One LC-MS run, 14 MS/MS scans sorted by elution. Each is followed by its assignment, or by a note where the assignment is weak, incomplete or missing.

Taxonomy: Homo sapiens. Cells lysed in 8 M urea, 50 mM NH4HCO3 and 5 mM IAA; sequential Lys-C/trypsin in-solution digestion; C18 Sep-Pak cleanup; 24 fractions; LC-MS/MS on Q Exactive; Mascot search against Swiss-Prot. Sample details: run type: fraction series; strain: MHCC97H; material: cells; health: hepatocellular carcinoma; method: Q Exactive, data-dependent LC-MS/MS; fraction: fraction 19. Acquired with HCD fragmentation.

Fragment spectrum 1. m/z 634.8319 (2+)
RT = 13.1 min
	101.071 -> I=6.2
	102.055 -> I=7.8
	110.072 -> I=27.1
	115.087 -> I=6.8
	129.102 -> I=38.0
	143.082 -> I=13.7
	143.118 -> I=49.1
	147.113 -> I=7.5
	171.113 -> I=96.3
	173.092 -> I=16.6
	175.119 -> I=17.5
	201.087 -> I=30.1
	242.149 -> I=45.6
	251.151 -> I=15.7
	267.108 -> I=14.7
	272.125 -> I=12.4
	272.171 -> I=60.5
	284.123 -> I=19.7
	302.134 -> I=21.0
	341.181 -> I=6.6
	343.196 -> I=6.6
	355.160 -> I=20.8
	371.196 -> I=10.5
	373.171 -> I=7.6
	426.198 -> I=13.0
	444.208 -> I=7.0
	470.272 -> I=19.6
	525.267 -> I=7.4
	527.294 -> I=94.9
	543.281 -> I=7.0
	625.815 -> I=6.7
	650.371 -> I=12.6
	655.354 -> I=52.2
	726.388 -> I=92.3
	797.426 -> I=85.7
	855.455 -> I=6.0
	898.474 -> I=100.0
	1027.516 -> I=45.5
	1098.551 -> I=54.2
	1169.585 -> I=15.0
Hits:
1. VAAETAAQGPTPR - confident
Matched peaks: 175.119 [y1], 272.171 [y2], 470.272 [y4], 527.294 [y5], 655.354 [y6], 726.388 [y7], 797.426 [y8], 898.474 [y9], 1027.516 [y10], 1098.551 [y11], 1169.585 [y12], 171.113 [b2], 242.149 [b3], 371.196 [b4], 543.281 [b6], 525.267 [b6-H2O], 143.118 [a2], 343.196 [a4], 115.087 [int(AA-CO)], 143.082 [int(AA)], 173.092 [int(TA)], 201.087 [int(AE)], 272.125 [int(AAE)], 284.123 [int(AET-H2O)], 302.134 [int(AET)], 373.171 [int(AAET)], 101.071 [Imm-Q], 102.055 [Imm-E]

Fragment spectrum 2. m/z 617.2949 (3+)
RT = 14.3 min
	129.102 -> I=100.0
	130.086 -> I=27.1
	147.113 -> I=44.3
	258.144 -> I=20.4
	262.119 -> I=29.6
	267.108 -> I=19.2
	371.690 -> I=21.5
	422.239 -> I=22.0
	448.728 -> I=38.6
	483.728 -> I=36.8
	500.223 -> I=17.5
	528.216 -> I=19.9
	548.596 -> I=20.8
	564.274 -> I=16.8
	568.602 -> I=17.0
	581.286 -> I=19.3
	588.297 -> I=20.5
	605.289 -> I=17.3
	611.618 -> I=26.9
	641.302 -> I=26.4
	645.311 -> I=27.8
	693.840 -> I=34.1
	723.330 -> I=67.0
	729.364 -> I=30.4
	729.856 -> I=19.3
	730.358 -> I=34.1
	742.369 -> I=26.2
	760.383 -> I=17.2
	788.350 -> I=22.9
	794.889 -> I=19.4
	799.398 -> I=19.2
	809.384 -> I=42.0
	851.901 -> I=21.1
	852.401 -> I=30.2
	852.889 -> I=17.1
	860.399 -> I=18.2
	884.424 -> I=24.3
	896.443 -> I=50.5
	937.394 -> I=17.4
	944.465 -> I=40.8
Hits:
1. FNEHIKDDKGEDFQK - confident
Matched peaks: 147.113 [y1], 422.239 [y3], 723.330 [y6], 483.728 [y8 2+], 605.289 [y10 2+], 730.358 [y12 2+], 794.889 [y13 2+], 851.901 [y14 2+], 262.119 [b2], 528.216 [b4], 641.302 [b5], 884.424 [b7], 500.223 [b8 2+], 564.274 [b9 2+], 788.350 [b13 2+], 129.102 [y1-H2O], 130.086 [y1-NH3], 258.144 [y2-NH3], 611.618 [parent-NH3 3+], 267.108 [int(EH)], 852.401 [y14 2+ isotope]

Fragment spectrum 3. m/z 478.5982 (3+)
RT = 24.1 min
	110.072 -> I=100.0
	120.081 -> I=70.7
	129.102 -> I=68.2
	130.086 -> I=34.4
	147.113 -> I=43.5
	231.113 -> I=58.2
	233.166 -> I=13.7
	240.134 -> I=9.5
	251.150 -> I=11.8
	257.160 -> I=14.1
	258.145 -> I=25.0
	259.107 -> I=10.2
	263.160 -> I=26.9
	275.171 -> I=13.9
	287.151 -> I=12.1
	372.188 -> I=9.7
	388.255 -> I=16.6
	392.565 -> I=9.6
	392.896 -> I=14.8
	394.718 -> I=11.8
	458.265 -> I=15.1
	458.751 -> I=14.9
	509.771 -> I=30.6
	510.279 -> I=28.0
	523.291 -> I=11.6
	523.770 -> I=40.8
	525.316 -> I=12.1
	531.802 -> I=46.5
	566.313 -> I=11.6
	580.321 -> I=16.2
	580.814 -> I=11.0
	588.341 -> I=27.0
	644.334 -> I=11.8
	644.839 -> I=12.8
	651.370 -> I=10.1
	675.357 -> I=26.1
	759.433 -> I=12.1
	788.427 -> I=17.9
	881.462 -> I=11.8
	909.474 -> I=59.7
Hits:
1. [Gln->pyro-Glu]-QFLFRPHHIQK - confident
Matched peaks: 147.113 [y1], 275.171 [y2], 388.255 [y3], 525.316 [y4], 263.160 [y4 2+], 759.433 [y6], 458.265 [y7 2+], 531.802 [y8 2+], 588.341 [y9 2+], 392.565 [y9 3+], 259.107 [b2], 372.188 [b3], 675.357 [b5], 909.474 [b7], 523.770 [b8 2+], 644.334 [b10 2+], 129.102 [y1-H2O], 130.086 [y1-NH3], 257.160 [y2-H2O], 258.145 [y2-NH3], 523.291 [y8-NH3 2+], 231.113 [a2], 251.150 [int(HI)], 110.072 [Imm-H], 120.081 [Imm-F], 644.839 [b10 2+ isotope]

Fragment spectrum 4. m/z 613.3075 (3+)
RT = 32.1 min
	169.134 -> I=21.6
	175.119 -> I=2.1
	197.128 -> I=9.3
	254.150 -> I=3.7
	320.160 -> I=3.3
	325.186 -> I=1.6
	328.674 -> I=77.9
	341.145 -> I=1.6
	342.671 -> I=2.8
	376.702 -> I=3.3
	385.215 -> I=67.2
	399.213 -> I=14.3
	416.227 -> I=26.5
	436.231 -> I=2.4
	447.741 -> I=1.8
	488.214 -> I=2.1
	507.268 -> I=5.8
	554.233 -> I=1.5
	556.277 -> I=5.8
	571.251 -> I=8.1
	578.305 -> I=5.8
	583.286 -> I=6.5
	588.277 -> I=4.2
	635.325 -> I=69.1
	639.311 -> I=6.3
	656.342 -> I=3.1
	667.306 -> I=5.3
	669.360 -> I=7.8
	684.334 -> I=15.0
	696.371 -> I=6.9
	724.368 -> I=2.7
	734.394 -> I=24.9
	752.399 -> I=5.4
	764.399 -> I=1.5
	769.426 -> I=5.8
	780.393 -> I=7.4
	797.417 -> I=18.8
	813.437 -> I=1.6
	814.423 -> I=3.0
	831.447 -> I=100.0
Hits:
1. [Carbamyl]-AMQEFMILPVGAANFR - fairly confident
Matched peaks: 175.119 [y1], 436.231 [y3], 507.268 [y4], 578.305 [y5], 635.325 [y6], 734.394 [y7], 831.447 [y8], 416.227 [y8 2+], 814.423 [y8-NH3], 724.368 [y13-NH3 2+], 169.134 [int(PV-CO)], 197.128 [int(PV)], 254.150 [int(PVG)], 325.186 [int(PVGA)]

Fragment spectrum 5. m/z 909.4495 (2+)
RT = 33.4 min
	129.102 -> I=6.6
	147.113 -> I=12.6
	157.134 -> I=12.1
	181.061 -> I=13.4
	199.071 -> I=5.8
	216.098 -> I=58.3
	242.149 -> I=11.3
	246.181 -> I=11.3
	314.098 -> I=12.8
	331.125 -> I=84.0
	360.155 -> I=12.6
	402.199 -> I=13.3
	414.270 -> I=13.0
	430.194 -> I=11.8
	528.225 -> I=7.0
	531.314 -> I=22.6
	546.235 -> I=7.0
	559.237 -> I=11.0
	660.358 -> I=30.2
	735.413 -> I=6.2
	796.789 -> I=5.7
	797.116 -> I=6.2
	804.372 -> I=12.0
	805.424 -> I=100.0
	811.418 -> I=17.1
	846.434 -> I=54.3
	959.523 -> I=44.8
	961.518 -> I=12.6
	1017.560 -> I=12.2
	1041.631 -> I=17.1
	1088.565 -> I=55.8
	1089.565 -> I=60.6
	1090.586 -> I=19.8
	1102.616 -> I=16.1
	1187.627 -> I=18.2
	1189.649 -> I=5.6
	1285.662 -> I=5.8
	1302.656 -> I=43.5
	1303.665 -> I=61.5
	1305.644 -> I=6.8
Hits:
1. [Carbamyl]-Q[Deamidated]KSQDVELWEGEVVK - tentative
2. [Carbamyl]-QKSQ[Deamidated]DVELWEGEVVK - doubtful
3. Q[Deamidated]K[Carbamyl]SQDVELWEGEVVK - doubtful
Same sequence; the site is what is uncertain.
Matched peaks (top candidate): 147.113 [y1], 246.181 [y2], 531.314 [y5], 660.358 [y6], 846.434 [y7], 959.523 [y8], 1088.565 [y9], 1187.627 [y10], 1302.656 [y11], 430.194 [b7 2+], 129.102 [y1-H2O], 331.125 [int(SQD)], 1089.565 [y9 isotope], 1303.665 [y11 isotope]

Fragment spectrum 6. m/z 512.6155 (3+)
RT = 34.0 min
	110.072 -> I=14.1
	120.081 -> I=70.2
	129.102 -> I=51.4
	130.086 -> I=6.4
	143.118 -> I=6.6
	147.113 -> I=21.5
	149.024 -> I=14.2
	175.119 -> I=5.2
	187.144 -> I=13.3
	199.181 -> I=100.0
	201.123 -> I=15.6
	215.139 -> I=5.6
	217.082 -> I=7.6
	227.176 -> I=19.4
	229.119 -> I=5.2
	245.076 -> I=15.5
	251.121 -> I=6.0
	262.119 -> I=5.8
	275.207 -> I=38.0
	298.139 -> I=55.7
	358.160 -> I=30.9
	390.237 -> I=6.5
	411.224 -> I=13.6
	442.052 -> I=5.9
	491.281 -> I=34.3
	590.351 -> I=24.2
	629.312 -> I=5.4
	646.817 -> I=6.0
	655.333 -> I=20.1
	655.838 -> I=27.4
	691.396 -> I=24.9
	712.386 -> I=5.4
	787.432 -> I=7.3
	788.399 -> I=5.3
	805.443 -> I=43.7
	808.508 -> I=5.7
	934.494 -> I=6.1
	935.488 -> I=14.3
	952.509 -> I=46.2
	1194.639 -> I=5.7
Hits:
1. [Acetyl]-IIDSLFNTVTDKK - confident
Matched peaks: 147.113 [y1], 275.207 [y2], 390.237 [y3], 491.281 [y4], 590.351 [y5], 691.396 [y6], 805.443 [y7], 952.509 [y8], 129.102 [y1-H2O], 130.086 [y1-NH3], 787.432 [y7-H2O], 934.494 [y8-H2O], 935.488 [y8-NH3], 201.123 [int(SL)], 217.082 [int(TD)], 229.119 [int(ID)], 262.119 [int(FN)], 120.081 [Imm-F]

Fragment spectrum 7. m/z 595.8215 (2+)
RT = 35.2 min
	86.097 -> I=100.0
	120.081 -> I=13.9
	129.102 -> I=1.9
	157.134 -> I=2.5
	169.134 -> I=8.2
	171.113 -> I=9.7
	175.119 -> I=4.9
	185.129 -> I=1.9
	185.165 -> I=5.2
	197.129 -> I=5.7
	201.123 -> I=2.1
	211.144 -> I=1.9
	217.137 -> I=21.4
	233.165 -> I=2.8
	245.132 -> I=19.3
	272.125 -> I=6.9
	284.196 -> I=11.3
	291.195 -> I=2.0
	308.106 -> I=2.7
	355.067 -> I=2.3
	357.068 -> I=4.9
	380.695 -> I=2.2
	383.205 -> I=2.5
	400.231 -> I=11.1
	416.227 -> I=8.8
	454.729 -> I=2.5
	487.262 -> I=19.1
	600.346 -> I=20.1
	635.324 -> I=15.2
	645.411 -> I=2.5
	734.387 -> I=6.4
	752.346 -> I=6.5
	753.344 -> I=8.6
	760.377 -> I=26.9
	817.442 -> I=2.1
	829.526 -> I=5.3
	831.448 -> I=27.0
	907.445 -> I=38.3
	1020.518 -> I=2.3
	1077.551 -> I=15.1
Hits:
1. IGIFC[Carbamidomethyl]ISPQR - confident
Matched peaks: 175.119 [y1], 400.231 [y3], 487.262 [y4], 600.346 [y5], 760.377 [y6], 380.695 [y6 2+], 907.445 [y7], 1077.551 [y9], 171.113 [b2], 284.196 [b3], 383.205 [y3-NH3], 201.123 [int(IS)], 308.106 [int(FC[Carbamidomethyl])], 86.097 [Imm-L/I], 120.081 [Imm-F]

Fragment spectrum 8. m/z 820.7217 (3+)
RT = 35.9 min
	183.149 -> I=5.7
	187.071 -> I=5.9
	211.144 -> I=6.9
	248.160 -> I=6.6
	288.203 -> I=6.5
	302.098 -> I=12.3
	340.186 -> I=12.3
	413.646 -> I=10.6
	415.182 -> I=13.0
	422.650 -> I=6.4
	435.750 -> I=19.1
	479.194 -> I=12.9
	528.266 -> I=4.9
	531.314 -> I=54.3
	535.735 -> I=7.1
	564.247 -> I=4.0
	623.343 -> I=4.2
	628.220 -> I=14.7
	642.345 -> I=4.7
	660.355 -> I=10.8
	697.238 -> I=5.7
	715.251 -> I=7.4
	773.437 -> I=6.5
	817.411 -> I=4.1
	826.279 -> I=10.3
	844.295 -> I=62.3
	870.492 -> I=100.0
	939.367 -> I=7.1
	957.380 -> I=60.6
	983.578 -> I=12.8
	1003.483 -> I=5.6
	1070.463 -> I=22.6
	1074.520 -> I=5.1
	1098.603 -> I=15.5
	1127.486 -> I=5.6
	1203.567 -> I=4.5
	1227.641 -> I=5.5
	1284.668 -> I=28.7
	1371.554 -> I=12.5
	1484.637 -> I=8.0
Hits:
1. [Acetyl]-M[Oxidation]GDEGGESELLGEDLPLEPSVTK - fairly confident
Matched peaks: 248.160 [y2], 531.314 [y5], 660.355 [y6], 773.437 [y7], 870.492 [y8], 435.750 [y8 2+], 983.578 [y9], 1098.603 [y10], 1227.641 [y11], 1284.668 [y12], 642.345 [y6-H2O], 183.149 [int(LP-CO)], 187.071 [int(EG)], 211.144 [int(LP)], 302.098 [int(GDE)], 340.186 [int(PLE)], 415.182 [int(LGED)], 623.343 [int(PLEPSV)]

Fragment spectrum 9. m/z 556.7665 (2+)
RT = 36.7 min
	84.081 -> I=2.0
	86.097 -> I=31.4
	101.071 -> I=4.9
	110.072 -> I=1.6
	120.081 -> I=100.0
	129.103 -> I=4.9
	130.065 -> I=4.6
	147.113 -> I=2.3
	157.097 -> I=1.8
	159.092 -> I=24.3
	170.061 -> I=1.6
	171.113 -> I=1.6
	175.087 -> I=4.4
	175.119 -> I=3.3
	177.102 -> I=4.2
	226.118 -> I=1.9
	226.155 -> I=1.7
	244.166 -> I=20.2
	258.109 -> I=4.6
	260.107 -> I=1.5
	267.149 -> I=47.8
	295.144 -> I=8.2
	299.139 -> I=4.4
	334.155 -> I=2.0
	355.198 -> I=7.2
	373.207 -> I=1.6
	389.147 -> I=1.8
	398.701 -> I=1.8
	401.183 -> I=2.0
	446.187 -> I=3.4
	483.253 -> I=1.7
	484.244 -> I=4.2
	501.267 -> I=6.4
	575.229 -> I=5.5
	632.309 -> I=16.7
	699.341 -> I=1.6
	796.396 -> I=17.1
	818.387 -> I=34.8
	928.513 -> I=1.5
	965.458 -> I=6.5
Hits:
1. FFWMQEPK - confident
Matched peaks: 147.113 [y1], 244.166 [y2], 373.207 [y3], 501.267 [y4], 632.309 [y5], 818.387 [y6], 965.458 [y7], 295.144 [b2], 129.103 [y1-H2O], 226.155 [y2-H2O], 355.198 [y3-H2O], 483.253 [y4-H2O], 484.244 [y4-NH3], 401.183 [y6-NH3 2+], 267.149 [a2], 258.109 [int(QE)], 260.107 [int(MQ)], 334.155 [int(FW)], 389.147 [int(MQE)], 446.187 [int(WMQ)], 575.229 [int(WMQE)], 84.081 [Imm-K-NH3], 101.071 [Imm-Q], 120.081 [Imm-F], 159.092 [Imm-W]

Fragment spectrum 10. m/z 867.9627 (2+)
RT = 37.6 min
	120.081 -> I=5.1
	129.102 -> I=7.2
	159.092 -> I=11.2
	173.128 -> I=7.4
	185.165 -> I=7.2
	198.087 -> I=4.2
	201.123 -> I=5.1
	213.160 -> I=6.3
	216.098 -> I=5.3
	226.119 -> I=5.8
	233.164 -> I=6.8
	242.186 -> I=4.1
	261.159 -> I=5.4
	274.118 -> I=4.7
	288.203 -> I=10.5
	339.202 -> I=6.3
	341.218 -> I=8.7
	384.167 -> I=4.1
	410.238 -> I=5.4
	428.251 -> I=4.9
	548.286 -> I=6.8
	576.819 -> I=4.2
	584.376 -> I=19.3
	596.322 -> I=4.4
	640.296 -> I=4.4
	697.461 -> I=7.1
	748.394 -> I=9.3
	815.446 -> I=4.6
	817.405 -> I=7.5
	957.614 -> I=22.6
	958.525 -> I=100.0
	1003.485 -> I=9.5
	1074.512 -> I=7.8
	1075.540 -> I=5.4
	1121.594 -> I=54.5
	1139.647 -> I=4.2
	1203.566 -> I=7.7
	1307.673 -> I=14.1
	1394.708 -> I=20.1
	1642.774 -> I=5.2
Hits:
1. LVQSWYPITVATNSR - confident
Matched peaks: 748.394 [y7], 958.525 [y9], 1121.594 [y10], 1307.673 [y11], 1394.708 [y12], 213.160 [b2], 341.218 [b3], 428.251 [b4], 410.238 [b4-H2O], 596.322 [b5-H2O], 185.165 [a2], 173.128 [int(TV-CO)], 198.087 [int(QS-H2O)], 201.123 [int(TV)], 216.098 [int(QS)], 274.118 [int(SW)], 159.092 [Imm-W]

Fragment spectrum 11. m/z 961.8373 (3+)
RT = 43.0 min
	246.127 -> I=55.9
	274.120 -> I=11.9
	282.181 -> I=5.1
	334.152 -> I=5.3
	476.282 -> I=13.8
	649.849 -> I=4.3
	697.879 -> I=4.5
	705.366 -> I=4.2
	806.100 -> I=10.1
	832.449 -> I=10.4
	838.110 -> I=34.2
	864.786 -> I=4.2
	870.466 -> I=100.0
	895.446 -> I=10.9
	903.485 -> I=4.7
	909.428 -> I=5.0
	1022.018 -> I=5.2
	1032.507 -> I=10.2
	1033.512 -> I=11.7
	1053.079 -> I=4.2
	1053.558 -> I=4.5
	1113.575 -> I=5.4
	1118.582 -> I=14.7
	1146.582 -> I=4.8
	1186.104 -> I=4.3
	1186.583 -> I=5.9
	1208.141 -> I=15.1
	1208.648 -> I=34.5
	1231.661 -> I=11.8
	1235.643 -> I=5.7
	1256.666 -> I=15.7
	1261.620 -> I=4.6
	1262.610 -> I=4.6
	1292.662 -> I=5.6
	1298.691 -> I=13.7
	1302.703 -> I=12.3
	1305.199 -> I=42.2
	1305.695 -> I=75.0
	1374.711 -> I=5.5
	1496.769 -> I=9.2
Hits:
1. C[Carbamidomethyl]IPPPNVTGSLHLGHALTNAIQDSLTR at M+1 - fairly confident
Matched peaks: 476.282 [y4], 832.449 [y7], 903.485 [y8], 1118.582 [y10], 1231.661 [y11], 1302.703 [y12], 1496.769 [y14], 1208.141 [y23 2+], 1256.666 [y24 2+], 838.110 [y24 3+], 1305.199 [y25 2+], 870.466 [y25 3+], 274.120 [b2], 1146.582 [b22 2+], 246.127 [a2], 1208.648 [y23 2+ isotope], 1305.695 [y25 2+ isotope]

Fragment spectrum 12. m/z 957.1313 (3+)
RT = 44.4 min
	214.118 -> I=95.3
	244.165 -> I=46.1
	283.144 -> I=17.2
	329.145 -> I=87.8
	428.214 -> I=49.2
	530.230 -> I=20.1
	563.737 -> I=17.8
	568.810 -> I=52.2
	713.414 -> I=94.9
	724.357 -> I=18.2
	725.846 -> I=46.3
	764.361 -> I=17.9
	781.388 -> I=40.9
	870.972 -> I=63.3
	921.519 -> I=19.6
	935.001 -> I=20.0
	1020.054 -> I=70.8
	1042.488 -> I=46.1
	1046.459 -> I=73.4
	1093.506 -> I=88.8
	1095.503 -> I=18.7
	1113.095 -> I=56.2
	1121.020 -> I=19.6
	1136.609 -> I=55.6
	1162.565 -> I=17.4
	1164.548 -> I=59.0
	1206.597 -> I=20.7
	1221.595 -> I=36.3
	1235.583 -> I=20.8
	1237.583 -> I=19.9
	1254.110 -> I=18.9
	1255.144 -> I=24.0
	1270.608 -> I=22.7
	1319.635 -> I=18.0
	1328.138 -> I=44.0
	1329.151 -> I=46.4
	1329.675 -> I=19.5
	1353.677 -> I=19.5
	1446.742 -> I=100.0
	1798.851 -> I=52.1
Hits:
1. NVDVLSFSHAPSFNFLSNSC[Carbamidomethyl]WSKPK at M+1 - fairly confident
Matched peaks: 244.165 [y2], 1093.506 [y9], 1206.597 [y10], 1353.677 [y11], 1798.851 [y15], 1121.020 [y19 2+], 1164.548 [y20 2+], 1270.608 [y22 2+], 1328.138 [y23 2+], 214.118 [b2], 329.145 [b3], 428.214 [b4], 725.846 [y12-NH3 2+], 1319.635 [y23-NH3 2+], 1237.583 [b12-NH3]

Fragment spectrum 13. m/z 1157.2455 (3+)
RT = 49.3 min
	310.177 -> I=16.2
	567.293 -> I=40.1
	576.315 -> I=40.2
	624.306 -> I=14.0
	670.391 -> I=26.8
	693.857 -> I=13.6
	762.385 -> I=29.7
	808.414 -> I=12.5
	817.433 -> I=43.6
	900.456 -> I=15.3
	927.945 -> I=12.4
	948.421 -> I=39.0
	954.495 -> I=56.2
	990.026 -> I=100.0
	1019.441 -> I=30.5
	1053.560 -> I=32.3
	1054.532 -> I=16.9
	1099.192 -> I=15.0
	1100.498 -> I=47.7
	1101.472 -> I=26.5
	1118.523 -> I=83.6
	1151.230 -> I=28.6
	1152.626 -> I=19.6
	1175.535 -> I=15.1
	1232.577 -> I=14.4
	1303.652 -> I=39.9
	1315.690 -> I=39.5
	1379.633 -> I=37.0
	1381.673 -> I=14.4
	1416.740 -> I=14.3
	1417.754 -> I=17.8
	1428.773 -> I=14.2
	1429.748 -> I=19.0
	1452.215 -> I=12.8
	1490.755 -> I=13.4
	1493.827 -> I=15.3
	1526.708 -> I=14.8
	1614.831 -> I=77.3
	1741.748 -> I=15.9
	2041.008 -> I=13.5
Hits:
1. YRQENQEAVGGFFSQIGELYVVHHLWAYK at M+1 - fairly confident
Matched peaks: 310.177 [y2], 567.293 [y4], 817.433 [y6], 954.495 [y7], 1053.560 [y8], 1152.626 [y9], 1315.690 [y10], 1428.773 [y11], 1614.831 [y13], 948.421 [b7], 1019.441 [b8], 1118.523 [b9], 1175.535 [b10], 1232.577 [b11], 1379.633 [b12], 1526.708 [b13], 927.945 [b16 2+], 1100.498 [b9-H2O], 1151.230 [parent-NH3 3+]

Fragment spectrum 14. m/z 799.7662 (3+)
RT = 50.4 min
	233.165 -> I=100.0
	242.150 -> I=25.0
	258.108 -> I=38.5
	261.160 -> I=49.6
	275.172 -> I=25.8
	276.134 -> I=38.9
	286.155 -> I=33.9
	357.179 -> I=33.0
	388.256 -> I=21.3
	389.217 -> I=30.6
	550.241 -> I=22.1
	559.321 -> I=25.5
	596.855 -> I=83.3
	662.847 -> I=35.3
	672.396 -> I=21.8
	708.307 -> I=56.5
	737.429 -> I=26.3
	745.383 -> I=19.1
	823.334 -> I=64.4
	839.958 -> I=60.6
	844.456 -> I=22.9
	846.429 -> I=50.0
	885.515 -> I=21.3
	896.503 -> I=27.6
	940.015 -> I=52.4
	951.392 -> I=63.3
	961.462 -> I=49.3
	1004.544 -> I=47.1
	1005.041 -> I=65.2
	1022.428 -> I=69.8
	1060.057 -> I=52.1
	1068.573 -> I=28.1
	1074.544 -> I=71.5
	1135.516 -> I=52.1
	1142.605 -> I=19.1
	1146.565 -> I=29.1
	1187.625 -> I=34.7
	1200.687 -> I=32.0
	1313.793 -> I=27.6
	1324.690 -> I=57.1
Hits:
1. IFQESIGLAIHLLDGGNTEIQK at M+1 - fairly confident
Matched peaks: 275.172 [y2], 388.256 [y3], 846.429 [y8], 961.462 [y9], 1074.544 [y10], 1187.625 [y11], 1324.690 [y12], 662.847 [y12 2+], 839.958 [y16 2+], 896.503 [y17 2+], 940.015 [y18 2+], 1004.544 [y19 2+], 1068.573 [y20 2+], 261.160 [b2], 389.217 [b3], 1060.057 [y20-NH3 2+], 233.165 [a2], 242.150 [int(IQ)], 258.108 [int(QE)], 276.134 [int(FQ)], 1005.041 [y19 2+ isotope]